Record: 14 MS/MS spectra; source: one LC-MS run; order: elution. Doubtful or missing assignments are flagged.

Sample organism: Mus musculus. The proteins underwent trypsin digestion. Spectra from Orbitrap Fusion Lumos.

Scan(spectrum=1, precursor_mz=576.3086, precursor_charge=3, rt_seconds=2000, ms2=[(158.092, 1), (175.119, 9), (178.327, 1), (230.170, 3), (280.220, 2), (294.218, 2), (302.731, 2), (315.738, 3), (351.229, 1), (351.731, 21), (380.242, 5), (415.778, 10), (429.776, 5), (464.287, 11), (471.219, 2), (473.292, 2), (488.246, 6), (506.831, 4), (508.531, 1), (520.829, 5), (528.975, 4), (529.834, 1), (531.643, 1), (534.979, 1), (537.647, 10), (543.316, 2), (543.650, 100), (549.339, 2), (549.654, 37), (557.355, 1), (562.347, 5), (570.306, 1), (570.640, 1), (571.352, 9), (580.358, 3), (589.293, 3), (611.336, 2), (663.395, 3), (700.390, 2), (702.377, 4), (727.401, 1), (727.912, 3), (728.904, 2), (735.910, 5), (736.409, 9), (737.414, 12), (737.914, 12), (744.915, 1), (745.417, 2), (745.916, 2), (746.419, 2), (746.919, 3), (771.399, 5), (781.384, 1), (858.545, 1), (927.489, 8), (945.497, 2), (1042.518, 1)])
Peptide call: (+229.16)-K(+229.16)DGVS(+79.97)ITPSER 99%
Mods: a TMT 6/10/11-plex tag on the N-terminus, a TMT 6/10/11-plex tag on K1 and phosphorylation on S5; Formula: C65[13C]8H126N17[15N]2O26P
Interpreted peaks:
- 175.12: y1+
- 488.25: y4+
- 589.29: y5+
- 702.38: y6+
- 294.22: b1++
- 351.73: b2++
- 380.24: b3++
- 858.55: b4+
- 429.78: b4++
- 158.09: y1-NH3+
- 471.22: y4-NH3+
- 771.40: y7-H3PO4+
- 927.49: y9-H3PO4+
- 1042.52: y10-H3PO4+
- 464.29: b5-H3PO4++
- 520.83: b6-H3PO4++
- 571.35: b7-H3PO4++
- 611.34: b7-H2O++
- 663.40: b9-H3PO4++
- 727.91: b10-H3PO4++
- 543.65: p-H3PO4+++
- 570.31: p-H2O+++
- 230.17: intact tag
- 570.64: p-H2O+++ isotope

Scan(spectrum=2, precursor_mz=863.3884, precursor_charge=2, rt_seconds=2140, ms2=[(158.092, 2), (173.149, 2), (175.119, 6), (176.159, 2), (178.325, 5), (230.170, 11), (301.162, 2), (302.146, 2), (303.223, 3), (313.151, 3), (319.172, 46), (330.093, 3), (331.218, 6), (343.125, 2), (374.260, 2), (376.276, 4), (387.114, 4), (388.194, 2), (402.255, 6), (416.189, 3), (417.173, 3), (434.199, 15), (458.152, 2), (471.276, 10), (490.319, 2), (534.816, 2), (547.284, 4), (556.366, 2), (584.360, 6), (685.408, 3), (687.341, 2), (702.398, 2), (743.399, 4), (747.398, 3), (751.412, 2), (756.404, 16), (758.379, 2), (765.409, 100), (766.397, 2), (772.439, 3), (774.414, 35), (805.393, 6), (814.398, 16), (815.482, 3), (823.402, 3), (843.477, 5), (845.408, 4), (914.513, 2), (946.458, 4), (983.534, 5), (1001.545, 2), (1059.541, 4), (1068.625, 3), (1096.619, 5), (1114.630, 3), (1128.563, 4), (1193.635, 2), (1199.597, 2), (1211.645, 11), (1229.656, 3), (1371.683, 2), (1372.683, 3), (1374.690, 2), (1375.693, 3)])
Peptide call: (+229.16)-TAS(+79.97)LTSAAS(+79.97)IDGSR 99%
Mods: a TMT 6/10/11-plex tag on the N-terminus, phosphorylation on S3 and phosphorylation on S9; Formula: C61[13C]4H115N18[15N]O31P2
Interpreted peaks:
- 175.12: y1+
- 319.17: y3+
- 434.20: y4+
- 547.28: y5+
- 331.22: b1+
- 402.26: b2+
- 158.09: y1-NH3+
- 301.16: y3-H2O+
- 302.15: y3-NH3+
- 416.19: y4-H2O+
- 417.17: y4-NH3+
- 687.34: y7-H3PO4+
- 758.38: y8-H3PO4+
- 845.41: y9-H3PO4+
- 946.46: y10-H3PO4+
- 1059.54: y11-H3PO4+
- 471.28: b3-H3PO4+
- 584.36: b4-H3PO4+
- 685.41: b5-H3PO4+
- 772.44: b6-H3PO4+
- 843.48: b7-H3PO4+
- 914.51: b8-H3PO4+
- 303.22: a1+
- 374.26: a2+
- 814.40: p-H3PO4++
- 230.17: intact tag

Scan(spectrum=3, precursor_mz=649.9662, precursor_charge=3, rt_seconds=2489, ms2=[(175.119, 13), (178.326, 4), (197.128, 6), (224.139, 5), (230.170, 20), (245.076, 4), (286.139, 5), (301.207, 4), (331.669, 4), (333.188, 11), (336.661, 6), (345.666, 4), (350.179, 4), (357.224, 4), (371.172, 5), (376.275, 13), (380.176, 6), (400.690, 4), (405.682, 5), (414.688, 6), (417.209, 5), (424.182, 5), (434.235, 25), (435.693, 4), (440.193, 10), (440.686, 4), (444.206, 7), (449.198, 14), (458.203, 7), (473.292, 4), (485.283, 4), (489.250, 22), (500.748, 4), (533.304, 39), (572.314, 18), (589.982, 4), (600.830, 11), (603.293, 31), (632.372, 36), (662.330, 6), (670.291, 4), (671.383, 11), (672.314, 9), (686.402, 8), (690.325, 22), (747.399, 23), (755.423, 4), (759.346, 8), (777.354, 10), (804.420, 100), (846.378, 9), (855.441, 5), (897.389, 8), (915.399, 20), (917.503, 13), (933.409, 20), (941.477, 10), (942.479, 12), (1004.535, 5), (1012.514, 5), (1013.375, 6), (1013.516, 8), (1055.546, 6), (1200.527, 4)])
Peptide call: (+229.16)-SGDNSS(+79.97)SSLGDVVTGTR 45% / (+229.16)-SGDNSSS(+79.97)SLGDVVTGTR 45%
The peaks do not settle the modification site.
Interpreted peaks (best match):
- 175.12: y1+
- 333.19: y3+
- 434.24: y4+
- 533.30: y5+
- 632.37: y6+
- 747.40: y7+
- 804.42: y8+
- 917.50: y9+
- 1004.54: y10+
- 489.25: b3+
- 603.29: b4+
- 690.33: b5+
- 417.21: y4-NH3+
- 672.31: b5-H2O+
- 759.35: b6-H3PO4+
- 846.38: b7-H3PO4+
- 933.41: b8-H3PO4+
- 1013.38: b8-H2O+
- 662.33: a5+
- 286.14: internal LGD
- 230.17: intact tag

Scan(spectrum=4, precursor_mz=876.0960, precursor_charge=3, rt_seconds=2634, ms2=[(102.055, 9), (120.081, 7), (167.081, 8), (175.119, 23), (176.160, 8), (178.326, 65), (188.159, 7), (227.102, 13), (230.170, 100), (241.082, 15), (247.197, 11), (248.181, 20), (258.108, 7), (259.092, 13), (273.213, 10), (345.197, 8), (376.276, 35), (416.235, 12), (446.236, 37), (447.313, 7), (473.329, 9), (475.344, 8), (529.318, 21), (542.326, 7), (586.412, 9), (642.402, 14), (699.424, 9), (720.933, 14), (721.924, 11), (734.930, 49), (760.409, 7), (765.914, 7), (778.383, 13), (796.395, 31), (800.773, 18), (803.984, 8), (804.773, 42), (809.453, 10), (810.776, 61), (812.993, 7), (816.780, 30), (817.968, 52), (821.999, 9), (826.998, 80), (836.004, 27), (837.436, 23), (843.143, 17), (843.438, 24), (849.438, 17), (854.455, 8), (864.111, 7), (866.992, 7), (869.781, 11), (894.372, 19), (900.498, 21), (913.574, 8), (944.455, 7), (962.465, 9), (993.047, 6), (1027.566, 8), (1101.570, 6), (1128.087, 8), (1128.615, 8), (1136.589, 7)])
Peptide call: (+229.16)-DALLGSNPNK(+229.16)PS(+79.97)PPSS(+79.97)PSSR 85% / (+229.16)-DALLGSNPNK(+229.16)PS(+79.97)PPS(+79.97)SPSSR 15%
The peaks do not settle the modification site.
Mods: a TMT 6/10/11-plex tag on the N-terminus, a TMT 6/10/11-plex tag on K10, phosphorylation on S12 and phosphorylation on S16; Formula: C100[13C]8H180N28[15N]2O41P2
Interpreted peaks (best match):
- 175.12: y1+
- 446.24: y4+
- 894.37: y8+
- 345.20: b1+
- 416.24: b2+
- 529.32: b3+
- 642.40: b4+
- 699.42: b5+
- 900.50: b7+
- 734.93: b10++
- 796.40: y8-H3PO4+
- 817.97: b12-H3PO4++
- 843.44: p-H3PO4+++
- 230.17: intact tag

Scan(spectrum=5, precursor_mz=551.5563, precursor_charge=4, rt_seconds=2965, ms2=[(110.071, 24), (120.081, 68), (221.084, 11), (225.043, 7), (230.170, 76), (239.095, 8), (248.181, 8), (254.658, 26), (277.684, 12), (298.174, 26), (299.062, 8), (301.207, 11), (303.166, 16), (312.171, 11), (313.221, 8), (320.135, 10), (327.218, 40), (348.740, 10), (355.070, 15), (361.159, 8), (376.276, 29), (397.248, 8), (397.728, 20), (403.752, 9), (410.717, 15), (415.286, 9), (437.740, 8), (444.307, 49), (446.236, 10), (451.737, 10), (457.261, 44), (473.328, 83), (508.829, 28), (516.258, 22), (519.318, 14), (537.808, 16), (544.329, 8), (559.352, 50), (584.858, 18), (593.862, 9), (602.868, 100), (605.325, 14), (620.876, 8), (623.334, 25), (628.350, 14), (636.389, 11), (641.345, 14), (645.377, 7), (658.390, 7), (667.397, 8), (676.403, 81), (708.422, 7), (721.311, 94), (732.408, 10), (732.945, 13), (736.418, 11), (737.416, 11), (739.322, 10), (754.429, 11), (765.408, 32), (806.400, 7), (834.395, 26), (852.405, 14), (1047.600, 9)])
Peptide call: (+229.16)-ASS(+79.97)PSLFSTEGK(+229.16)PK(+229.16) 75% / (+229.16)-AS(+79.97)SPSLFSTEGK(+229.16)PK(+229.16) 20%
The peaks do not settle the modification site.
Interpreted peaks (best match):
- 376.28: y1+
- 473.33: y2+
- 444.31: y4++
- 508.83: y5++
- 559.35: y6++
- 602.87: y7++
- 676.40: y8++
- 732.95: y9++
- 301.21: b1+
- 739.32: b5+
- 852.41: b6+
- 593.86: y7-H2O++
- 667.40: y8-H2O++
- 457.26: b3-H3PO4+
- 641.35: b5-H3PO4+
- 721.31: b5-H2O+
- 754.43: b6-H3PO4+
- 834.40: b6-H2O+
- 298.17: internal PSL
- 415.29: internal GK(+229.16)
- 544.33: internal EGK(+229.16)
- 645.38: internal TEGK(+229.16)
- 120.08: imm F
- 230.17: intact tag

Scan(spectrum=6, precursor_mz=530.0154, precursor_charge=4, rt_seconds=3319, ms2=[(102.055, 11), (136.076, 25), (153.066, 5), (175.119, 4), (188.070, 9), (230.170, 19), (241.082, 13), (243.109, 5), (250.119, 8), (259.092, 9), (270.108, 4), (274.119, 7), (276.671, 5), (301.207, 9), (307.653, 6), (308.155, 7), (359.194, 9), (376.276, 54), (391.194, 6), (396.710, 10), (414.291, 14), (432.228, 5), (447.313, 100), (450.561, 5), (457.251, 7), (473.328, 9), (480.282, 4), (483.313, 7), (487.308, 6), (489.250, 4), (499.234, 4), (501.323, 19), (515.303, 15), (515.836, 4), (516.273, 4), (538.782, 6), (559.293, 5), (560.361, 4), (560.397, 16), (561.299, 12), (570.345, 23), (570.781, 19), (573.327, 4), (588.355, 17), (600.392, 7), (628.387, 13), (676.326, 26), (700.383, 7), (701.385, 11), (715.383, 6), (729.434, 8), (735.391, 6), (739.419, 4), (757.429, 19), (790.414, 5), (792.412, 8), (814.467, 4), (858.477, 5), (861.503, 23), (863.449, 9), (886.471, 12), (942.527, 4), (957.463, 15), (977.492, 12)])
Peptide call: (+229.16)-ALSSM(+15.99)GANY(+79.97)SSYLAK(+229.16) 50% / (+229.16)-ALSSM(+15.99)GANYSSY(+79.97)LAK(+229.16) 20% / (+229.16)-ALSSM(+15.99)GANYSS(+79.97)YLAK(+229.16) 15% / (+229.16)-ALSSM(+15.99)GANYS(+79.97)SYLAK(+229.16) 10%
The peaks do not settle the modification site.
Interpreted peaks (best match):
- 376.28: y1+
- 447.31: y2+
- 560.40: y3+
- 570.78: y7++
- 301.21: b1+
- 414.29: b2+
- 501.32: b3+
- 588.36: b4+
- 735.39: b5+
- 792.41: b6+
- 863.45: b7+
- 977.49: b8+
- 483.31: b3-H2O+
- 570.35: b4-H2O+
- 473.33: a3+
- 560.36: a4+
- 243.11: internal GAN
- 136.08: imm Y
- 230.17: intact tag

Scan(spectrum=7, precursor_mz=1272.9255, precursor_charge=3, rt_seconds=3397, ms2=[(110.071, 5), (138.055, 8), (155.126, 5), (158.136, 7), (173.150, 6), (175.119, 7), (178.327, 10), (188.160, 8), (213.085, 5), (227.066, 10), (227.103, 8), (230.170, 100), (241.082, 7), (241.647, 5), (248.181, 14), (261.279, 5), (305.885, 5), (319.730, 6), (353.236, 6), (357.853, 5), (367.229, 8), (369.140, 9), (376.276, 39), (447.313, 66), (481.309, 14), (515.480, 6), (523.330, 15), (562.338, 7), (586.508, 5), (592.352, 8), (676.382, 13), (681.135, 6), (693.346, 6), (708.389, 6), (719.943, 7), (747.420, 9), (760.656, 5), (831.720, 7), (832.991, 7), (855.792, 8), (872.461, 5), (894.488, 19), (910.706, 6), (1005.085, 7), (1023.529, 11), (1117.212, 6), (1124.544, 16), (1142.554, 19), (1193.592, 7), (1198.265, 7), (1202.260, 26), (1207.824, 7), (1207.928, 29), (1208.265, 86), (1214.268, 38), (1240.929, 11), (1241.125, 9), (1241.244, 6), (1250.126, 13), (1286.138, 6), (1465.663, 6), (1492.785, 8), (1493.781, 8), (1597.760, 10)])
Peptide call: (+229.16)-HRS(+79.97)NSFSDEREFSAPST(+79.97)PTGTLEFAGGDAK(+229.16) 15% / (+229.16)-HRSNS(+79.97)FSDEREFSAPST(+79.97)PTGTLEFAGGDAK(+229.16) 10% / (+229.16)-HRSNSFS(+79.97)DEREFSAPST(+79.97)PTGTLEFAGGDAK(+229.16) 10% / (+229.16)-HRS(+79.97)NSFSDEREFS(+79.97)APSTPTGTLEFAGGDAK(+229.16) 10%
The peaks do not settle the modification site.
Interpreted peaks (best match):
- 376.28: y1+
- 447.31: y2+
- 562.34: y3+
- 676.38: y5+
- 747.42: y6+
- 894.49: y7+
- 1023.53: y8+
- 1492.79: y13+
- 367.23: b1+
- 523.33: b2+
- 592.35: b3-H3PO4+
- 1142.55: b8-H3PO4+
- 110.07: imm H
- 230.17: intact tag
- 1493.78: y13+ isotope

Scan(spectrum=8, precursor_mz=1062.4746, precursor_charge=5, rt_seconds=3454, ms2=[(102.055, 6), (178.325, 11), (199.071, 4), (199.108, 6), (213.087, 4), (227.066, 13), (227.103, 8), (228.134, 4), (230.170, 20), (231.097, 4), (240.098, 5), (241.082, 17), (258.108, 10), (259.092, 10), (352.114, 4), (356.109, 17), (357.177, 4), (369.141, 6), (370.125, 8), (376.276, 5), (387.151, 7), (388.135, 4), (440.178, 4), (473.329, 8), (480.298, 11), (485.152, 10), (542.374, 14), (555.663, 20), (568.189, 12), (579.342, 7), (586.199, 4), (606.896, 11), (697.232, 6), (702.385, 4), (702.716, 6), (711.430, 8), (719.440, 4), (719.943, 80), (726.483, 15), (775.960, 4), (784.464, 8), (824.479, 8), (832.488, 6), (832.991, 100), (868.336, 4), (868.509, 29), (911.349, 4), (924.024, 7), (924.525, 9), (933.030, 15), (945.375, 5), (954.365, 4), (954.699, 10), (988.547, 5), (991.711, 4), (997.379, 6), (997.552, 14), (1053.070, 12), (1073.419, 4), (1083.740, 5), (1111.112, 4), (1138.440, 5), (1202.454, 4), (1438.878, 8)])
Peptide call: (+229.16)-SDEET(+79.97)EQVEEQY(+79.97)EEEEEAQEEEVQEEAPEPEEK(+229.16)PRPK(+229.16) 45% / (+229.16)-S(+79.97)DEET(+79.97)EQVEEQYEEEEEAQEEEVQEEAPEPEEK(+229.16)PRPK(+229.16) 25% / (+229.16)-S(+79.97)DEETEQVEEQY(+79.97)EEEEEAQEEEVQEEAPEPEEK(+229.16)PRPK(+229.16) 20%
The peaks do not settle the modification site.
Interpreted peaks (best match):
- 376.28: y1+
- 473.33: y2+
- 726.48: y4+
- 1083.74: y5+
- 542.37: y5++
- 606.90: y6++
- 1438.88: y8+
- 719.94: y8++
- 480.30: y8+++
- 784.46: y9++
- 832.99: y10++
- 555.66: y10+++
- 868.51: y11++
- 579.34: y11+++
- 933.03: y12++
- 997.55: y13++
- 1111.11: y15++
- 711.43: y8-NH3++
- 824.48: y10-NH3++
- 924.02: y12-H2O++
- 924.53: y12-NH3++
- 988.55: y13-H2O++
- 1053.07: y14-NH3++
- 199.11: internal PE-CO
- 227.10: internal PE
- 228.13: internal QV
- 231.10: internal EE-CO
- 240.10: internal EQ-H2O
- 241.08: internal EE-H2O
- 258.11: internal EQ
- 259.09: internal EE
- 357.18: internal EQV
- 369.14: internal EEQ-H2O
- 370.13: internal EEE-H2O
- 387.15: internal EEQ
- 388.14: internal EEE
- 102.06: imm E
- 230.17: intact tag

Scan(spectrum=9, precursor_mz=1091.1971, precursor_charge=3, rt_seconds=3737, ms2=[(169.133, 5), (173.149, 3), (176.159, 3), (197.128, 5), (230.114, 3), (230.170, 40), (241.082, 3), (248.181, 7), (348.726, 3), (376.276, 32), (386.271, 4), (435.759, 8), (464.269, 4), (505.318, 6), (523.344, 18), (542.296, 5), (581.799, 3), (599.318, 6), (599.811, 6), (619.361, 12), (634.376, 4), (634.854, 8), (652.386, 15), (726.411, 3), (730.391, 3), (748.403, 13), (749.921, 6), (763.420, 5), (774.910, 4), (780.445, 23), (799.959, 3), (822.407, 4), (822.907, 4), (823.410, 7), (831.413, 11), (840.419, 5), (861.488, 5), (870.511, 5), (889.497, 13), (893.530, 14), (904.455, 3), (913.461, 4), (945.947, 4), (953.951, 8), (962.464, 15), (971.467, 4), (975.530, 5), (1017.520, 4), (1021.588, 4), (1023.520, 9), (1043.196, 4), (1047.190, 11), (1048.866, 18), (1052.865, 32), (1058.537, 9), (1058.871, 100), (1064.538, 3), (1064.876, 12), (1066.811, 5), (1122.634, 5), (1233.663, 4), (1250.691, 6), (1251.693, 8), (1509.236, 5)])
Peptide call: (+229.16)-RRAGAEGSS(+79.97)NVFSMFDQTQIQEFK(+229.16) 55% / (+229.16)-RRAGAEGS(+79.97)SNVFSMFDQTQIQEFK(+229.16) 35%
The peaks do not settle the modification site.
Interpreted peaks (best match):
- 376.28: y1+
- 523.34: y2+
- 652.39: y3+
- 780.45: y4+
- 893.53: y5+
- 1021.59: y6+
- 1122.63: y7+
- 1250.69: y8+
- 386.27: b1+
- 870.51: b6+
- 435.76: b6++
- 464.27: b7++
- 953.95: b15++
- 634.38: y3-H2O+
- 763.42: y4-NH3+
- 1233.66: y8-NH3+
- 542.30: b9-H3PO4++
- 599.32: b10-H3PO4++
- 962.46: b16-H3PO4++
- 1058.54: p-H3PO4+++
- 230.17: intact tag
- 1251.69: y8+ isotope

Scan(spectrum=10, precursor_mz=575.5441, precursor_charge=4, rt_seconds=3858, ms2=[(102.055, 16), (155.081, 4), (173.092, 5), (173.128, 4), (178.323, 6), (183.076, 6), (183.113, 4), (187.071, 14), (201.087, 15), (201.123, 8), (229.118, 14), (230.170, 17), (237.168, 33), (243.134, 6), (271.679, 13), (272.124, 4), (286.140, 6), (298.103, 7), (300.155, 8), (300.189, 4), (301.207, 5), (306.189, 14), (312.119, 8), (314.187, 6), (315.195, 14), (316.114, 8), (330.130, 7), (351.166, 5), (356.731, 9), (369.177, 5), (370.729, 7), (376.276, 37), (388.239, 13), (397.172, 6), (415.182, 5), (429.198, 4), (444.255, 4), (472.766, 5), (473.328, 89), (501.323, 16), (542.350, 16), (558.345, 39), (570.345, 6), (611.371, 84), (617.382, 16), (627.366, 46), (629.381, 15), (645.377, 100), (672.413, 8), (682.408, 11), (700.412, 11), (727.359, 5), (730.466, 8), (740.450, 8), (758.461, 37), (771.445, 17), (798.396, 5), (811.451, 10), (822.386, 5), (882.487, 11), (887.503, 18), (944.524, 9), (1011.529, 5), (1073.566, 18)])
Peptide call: (+229.16)-ASLGSLEGEVEAEASS(+79.97)PK(+229.16) 99%
Mods: a TMT 6/10/11-plex tag on the N-terminus, phosphorylation on S16 and a TMT 6/10/11-plex tag on K18; Formula: C89[13C]8H162N21[15N]2O38P
Interpreted peaks:
- 376.28: y1+
- 473.33: y2+
- 237.17: y2++
- 727.36: y4+
- 798.40: y5+
- 301.21: b1+
- 388.24: b2+
- 501.32: b3+
- 558.35: b4+
- 645.38: b5+
- 758.46: b6+
- 887.50: b7+
- 944.52: b8+
- 1073.57: b9+
- 542.35: y3-H3PO4+
- 271.68: y3-H3PO4++
- 629.38: y4-H3PO4+
- 315.20: y4-H3PO4++
- 700.41: y5-H3PO4+
- 627.37: b5-H2O+
- 740.45: b6-H2O+
- 617.38: a5+
- 730.47: a6+
- 173.09: internal EA-CO
- 173.13: internal SL-CO
- 183.08: internal EA-H2O
- 183.11: internal SL-H2O
- 187.07: internal EG
- 201.09: internal EA
- 201.12: internal SL
- 229.12: internal EV
- 243.13: internal LE
- 272.12: internal AEA
- 286.14: internal GEV
- 298.10: internal EGE-H2O
- 300.16: internal LEG
- 312.12: internal EAE-H2O
- 316.11: internal EGE
- 330.13: internal EAE
- 415.18: internal EGEV
- 429.20: internal LEGE
- 102.06: imm E
- 230.17: intact tag

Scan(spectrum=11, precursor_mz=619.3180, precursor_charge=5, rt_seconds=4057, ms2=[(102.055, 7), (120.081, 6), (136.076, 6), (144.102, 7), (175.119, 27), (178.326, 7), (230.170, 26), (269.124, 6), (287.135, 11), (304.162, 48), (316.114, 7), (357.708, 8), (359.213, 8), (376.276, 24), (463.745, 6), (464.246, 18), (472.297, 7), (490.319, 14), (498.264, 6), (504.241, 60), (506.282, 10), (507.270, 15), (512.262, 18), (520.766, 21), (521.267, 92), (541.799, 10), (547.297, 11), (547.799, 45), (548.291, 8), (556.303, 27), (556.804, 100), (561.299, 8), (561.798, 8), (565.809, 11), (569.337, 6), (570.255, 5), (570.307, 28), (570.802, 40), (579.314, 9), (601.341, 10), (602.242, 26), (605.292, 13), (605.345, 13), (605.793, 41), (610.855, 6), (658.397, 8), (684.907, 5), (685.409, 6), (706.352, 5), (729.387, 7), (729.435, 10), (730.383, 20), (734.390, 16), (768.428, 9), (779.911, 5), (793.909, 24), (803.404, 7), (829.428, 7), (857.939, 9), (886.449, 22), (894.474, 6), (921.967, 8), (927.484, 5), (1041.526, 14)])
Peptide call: (+229.16)-ELEEISERLEEAGGATSAQIEMNK(+229.16) 90%
Mods: a TMT 6/10/11-plex tag on the N-terminus and a TMT 6/10/11-plex tag on K24; Formula: C124[13C]8H220N32[15N]2O48S
Interpreted peaks:
- 376.28: y1+
- 490.32: y2+
- 359.21: b1+
- 472.30: b2+
- 601.34: b3+
- 730.38: b4+
- 729.39: b10++
- 793.91: b11++
- 829.43: b12++
- 857.94: b13++
- 886.45: b14++
- 921.97: b15++
- 1041.53: b7-H2O+
- 102.06: imm E
- 230.17: intact tag

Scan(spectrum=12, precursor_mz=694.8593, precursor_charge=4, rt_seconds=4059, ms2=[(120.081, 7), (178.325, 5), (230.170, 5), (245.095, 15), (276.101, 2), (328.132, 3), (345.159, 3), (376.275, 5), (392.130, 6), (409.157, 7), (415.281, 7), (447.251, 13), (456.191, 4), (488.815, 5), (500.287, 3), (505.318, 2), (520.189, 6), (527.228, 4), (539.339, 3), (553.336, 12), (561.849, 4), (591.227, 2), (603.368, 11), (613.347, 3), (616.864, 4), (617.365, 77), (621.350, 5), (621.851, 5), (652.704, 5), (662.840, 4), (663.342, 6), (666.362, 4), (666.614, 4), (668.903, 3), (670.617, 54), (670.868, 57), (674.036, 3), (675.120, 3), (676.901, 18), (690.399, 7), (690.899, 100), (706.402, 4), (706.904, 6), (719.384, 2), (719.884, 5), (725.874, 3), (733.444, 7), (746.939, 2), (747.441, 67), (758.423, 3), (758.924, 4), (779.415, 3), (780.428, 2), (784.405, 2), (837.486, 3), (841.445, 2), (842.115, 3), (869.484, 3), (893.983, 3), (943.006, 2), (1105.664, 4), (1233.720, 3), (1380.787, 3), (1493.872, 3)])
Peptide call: (+229.16)-LRLEEELELGFSAS(+79.97)PPSRSPPR 50% / (+229.16)-LRLEEELELGFS(+79.97)ASPPSRSPPR 10%
The peaks do not settle the modification site.
Interpreted peaks (best match):
- 447.25: y8++
- 500.29: b6++
- 621.35: b8++
- 706.40: b10++
- 779.42: y7-NH3+
- 662.84: y13-H3PO4++
- 719.38: y14-H3PO4++
- 120.08: imm F
- 230.17: intact tag
- 621.85: b8++ isotope
- 706.90: b10++ isotope

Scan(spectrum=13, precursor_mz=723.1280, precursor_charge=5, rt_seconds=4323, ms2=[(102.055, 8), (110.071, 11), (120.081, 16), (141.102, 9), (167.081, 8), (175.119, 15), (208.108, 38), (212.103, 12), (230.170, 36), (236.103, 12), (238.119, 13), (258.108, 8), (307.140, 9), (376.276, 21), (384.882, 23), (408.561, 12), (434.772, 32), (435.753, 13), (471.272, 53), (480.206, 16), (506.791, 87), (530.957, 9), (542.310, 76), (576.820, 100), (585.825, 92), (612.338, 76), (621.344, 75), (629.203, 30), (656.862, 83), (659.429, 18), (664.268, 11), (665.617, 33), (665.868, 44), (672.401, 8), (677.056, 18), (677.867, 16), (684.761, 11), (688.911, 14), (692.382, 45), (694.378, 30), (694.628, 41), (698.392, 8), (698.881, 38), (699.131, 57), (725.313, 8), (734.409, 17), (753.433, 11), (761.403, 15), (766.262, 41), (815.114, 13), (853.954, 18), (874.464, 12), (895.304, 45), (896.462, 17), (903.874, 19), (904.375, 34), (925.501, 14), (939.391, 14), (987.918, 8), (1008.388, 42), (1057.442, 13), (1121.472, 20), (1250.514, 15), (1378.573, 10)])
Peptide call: (+229.16)-RPAASSAAAASAAASS(+79.97)PAGGGGEAQELLEHC(+45.99)GVC(+45.99)R 85% / (+229.16)-RPAASSAAAASAAAS(+79.97)SPAGGGGEAQELLEHC(+45.99)GVC(+45.99)R 15%
The peaks do not settle the modification site.
Mods: a TMT 6/10/11-plex tag on the N-terminus, phosphorylation on S16, methylthio (MMTS) blocking on C31 and methylthio (MMTS) blocking on C34; Formula: C139[13C]4H237N45[15N]O53PS4
Interpreted peaks (best match):
- 175.12: y1+
- 480.21: y4+
- 629.20: y5+
- 766.26: y6+
- 895.30: y7+
- 1008.39: y8+
- 1121.47: y9+
- 1250.51: y10+
- 1378.57: y11+
- 725.31: y12++
- 903.87: y17++
- 939.39: y18++
- 987.92: y19++
- 435.75: b7++
- 471.27: b8++
- 506.79: b9++
- 542.31: b10++
- 585.83: b11++
- 621.34: b12++
- 656.86: b13++
- 692.38: b14++
- 576.82: b11-H2O++
- 612.34: b12-H2O++
- 258.11: internal QE
- 102.06: imm E
- 110.07: imm H
- 230.17: intact tag
- 904.38: y17++ isotope

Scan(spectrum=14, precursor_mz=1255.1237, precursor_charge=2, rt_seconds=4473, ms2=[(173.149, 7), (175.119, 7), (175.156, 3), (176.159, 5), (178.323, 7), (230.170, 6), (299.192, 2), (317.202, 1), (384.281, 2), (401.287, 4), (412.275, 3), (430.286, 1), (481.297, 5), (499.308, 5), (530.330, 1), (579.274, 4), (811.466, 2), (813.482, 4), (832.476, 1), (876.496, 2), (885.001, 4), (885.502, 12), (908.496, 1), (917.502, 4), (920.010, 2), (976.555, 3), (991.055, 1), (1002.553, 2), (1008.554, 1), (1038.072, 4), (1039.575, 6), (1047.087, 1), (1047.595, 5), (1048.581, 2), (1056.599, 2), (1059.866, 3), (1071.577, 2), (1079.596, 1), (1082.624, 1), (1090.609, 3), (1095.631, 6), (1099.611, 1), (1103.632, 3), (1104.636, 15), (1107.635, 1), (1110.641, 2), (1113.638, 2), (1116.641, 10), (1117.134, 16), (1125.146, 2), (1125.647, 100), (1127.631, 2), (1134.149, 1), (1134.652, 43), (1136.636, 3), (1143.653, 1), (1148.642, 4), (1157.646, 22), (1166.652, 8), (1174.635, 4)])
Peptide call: (+229.16)-SLS(+79.97)PTY(+79.97)IELM(+15.99)RPVSELIR 60% / (+229.16)-SLS(+79.97)PT(+79.97)YIELM(+15.99)RPVSELIR 20%
The peaks do not settle the modification site.
Interpreted peaks (best match):
- 175.12: y1+
- 401.29: y3+
- 530.33: y4+
- 813.48: y7+
- 317.20: b1+
- 430.29: b2+
- 412.28: b2-H2O+
- 499.31: b3-H3PO4+
- 579.27: b3-H2O+
- 230.17: intact tag